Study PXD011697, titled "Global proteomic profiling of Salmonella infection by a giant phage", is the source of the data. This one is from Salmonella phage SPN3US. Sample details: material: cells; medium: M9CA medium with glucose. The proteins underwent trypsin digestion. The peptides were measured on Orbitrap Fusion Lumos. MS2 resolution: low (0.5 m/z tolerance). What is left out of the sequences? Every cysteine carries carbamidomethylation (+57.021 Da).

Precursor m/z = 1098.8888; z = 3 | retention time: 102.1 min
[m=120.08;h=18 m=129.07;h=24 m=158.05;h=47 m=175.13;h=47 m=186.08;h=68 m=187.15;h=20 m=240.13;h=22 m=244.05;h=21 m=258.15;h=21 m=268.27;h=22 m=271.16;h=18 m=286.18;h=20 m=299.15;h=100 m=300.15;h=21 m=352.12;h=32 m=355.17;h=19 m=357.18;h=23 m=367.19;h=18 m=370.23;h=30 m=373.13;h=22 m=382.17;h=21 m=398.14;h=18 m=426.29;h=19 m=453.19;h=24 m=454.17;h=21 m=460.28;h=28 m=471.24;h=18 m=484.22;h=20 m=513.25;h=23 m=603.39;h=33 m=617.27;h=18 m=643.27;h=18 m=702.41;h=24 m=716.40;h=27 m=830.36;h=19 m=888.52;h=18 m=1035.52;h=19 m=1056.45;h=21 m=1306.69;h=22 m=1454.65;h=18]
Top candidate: NALATLAQDQEASLGDNKPADDLLNLE(me)GLDR - 0.40
Ions assigned:
[m=120.08;h=18[?] m=129.07;h=24[?] m=158.05;h=47[a2] m=175.13;h=47[y1] m=186.08;h=68[b2] m=187.15;h=20[?] m=240.13;h=22[?] m=244.05;h=21[?] m=258.15;h=21[?] m=268.27;h=22[?] m=271.16;h=18[a3] m=286.18;h=20[?] m=299.15;h=100[b3] m=300.15;h=21[?] m=352.12;h=32[b4-H2O] m=355.17;h=19[?] m=357.18;h=23[?] m=367.19;h=18[?] m=370.23;h=30[b4] m=373.13;h=22[?] m=382.17;h=21[?] m=398.14;h=18[?] m=426.29;h=19[?] m=453.19;h=24[b5-H2O] m=454.17;h=21[?] m=460.28;h=28[y4] m=471.24;h=18[b5] m=484.22;h=20[?] m=513.25;h=23[?] m=603.39;h=33[y5] m=617.27;h=18[?] m=643.27;h=18[?] m=702.41;h=24[?] m=716.40;h=27[y6] m=830.36;h=19[y7] m=888.52;h=18[?] m=1035.52;h=19[y19^2] m=1056.45;h=21[?] m=1306.69;h=22[?] m=1454.65;h=18[?]]